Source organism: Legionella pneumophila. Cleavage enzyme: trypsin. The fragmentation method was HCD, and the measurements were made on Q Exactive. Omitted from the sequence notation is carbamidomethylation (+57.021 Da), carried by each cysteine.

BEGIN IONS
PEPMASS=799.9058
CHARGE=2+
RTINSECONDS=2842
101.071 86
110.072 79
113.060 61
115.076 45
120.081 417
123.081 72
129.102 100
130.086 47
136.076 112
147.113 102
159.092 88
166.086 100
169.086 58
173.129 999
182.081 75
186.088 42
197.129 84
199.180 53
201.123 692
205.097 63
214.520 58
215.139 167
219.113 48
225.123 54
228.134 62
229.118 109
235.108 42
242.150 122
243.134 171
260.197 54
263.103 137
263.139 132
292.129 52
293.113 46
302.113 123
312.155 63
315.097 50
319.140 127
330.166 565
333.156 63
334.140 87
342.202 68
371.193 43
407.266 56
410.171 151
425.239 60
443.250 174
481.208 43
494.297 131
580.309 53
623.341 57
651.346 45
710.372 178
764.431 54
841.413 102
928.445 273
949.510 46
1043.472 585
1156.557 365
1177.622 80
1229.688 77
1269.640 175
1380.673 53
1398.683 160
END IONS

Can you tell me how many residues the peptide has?
It has 14 residues.

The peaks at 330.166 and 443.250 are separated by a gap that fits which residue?
Between the peaks lies a gap of 113.084, matching leucine or isoleucine (L/I), for which the residue mass is 113.084.

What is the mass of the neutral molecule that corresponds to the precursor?
The calculation (m/z − 1.00728) × 2 returns 1597.797 Da.

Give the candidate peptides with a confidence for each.
TVELLDSMSESFLK 99%

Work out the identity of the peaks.
147.11 (y1 +K), 260.20 (y2 +L), 407.27 (y3 +F), 494.30 (y4 +S), 623.34 (y5 +E), 710.37 (y6 +S), 841.41 (y7 +M), 928.45 (y8 +S), 1043.47 (y9 +D), 1156.56 (y10 +L), 1269.64 (y11 +L), 1398.68 (y12 +E), 201.12 (b2 +TV), 330.17 (b3 +E), 443.25 (b4 +L), 129.10 (y1-H2O), 130.09 (y1-NH3), 1380.67 (y12-H2O), 312.16 (b3-H2O), 425.24 (b4-H2O), 173.13 (a2), 215.14 (int EL-CO), 225.12 (int EL-H2O), 229.12 (int VE), 235.11 (int SF), 243.13 (int EL), 342.20 (int VEL), 120.08 (immonium F)